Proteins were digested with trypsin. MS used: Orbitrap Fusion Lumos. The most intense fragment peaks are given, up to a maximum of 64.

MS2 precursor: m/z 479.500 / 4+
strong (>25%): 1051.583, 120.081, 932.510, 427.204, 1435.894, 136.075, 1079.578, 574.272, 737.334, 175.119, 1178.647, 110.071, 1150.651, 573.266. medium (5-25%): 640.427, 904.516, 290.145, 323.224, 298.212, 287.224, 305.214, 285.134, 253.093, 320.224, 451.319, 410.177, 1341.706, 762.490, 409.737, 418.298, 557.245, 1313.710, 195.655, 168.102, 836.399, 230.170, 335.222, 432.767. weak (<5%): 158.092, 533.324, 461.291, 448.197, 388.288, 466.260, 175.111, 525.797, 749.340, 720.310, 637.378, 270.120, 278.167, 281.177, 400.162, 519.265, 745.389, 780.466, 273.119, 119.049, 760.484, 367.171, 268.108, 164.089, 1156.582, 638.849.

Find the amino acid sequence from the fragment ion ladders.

A neutral mass of 1913.971 Da follows from the precursor at m/z 479.500 with charge 4+.

y series, read from the C-terminus, beginning at water plus a proton (19.018):
y1 175.119: +156.101 = R
y2 290.145: +115.026 = D
y3 427.204: +137.059 = H
y4 574.272: +147.068 = F
y5 737.334: +163.062 = Y
y6 836.399: +99.065 = V
Remainder from the last y ion to MH+: 1078.58 = a stretch that the mass alone does not identify

With a proton (1.007) as the starting point, the b ladder from the N-terminus reads:
b1 418.298: +417.291 = L/I with the terminal +304.21
b2 533.324: +115.026 = D
b(n) 932.510: +399.186 = a stretch that the mass alone does not identify
b(n) 1079.578: +147.068 = F
b(n) 1178.647: +99.069 = V
b(n) 1341.706: +163.059 = Y

These steps get as far as (+304.21)-LD[399.186]FVYFHDR, leaving the gaps open. I and L are not distinguished.

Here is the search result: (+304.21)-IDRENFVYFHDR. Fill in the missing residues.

- REN: calculated 399.187, observed 399.186
Calculated mass 1913.971 Da; observed 1913.971 Da.

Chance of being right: 99%
What each peak is: 110.071 imm. H, 120.081 imm. F, 136.075 imm. Y, 158.092 y(1)-NH3+, 175.119 y(1)+, 253.093 int(HD), 273.119 y(2)-NH3+, 285.134 int(FH), 290.145 y(2)+, 305.214 tag ion, 400.162 int(FHD), 409.737 b(4)++, 410.177 y(3)-NH3+, 418.298 b(1)+, 427.204 y(3)+, 448.197 int(YFH), 533.324 b(2)+, 557.245 y(4)-NH3+, 574.272 y(4)+, 720.310 y(5)-NH3+, 737.334 y(5)+, 749.340 y(11)++, 836.399 y(6)+, 904.516 a(5)+, 932.510 b(5)+, 1051.583 a(6)+, 1079.578 b(6)+, 1150.651 a(7)+, 1178.647 b(7)+, 1313.710 a(8)+, 1341.706 b(8)+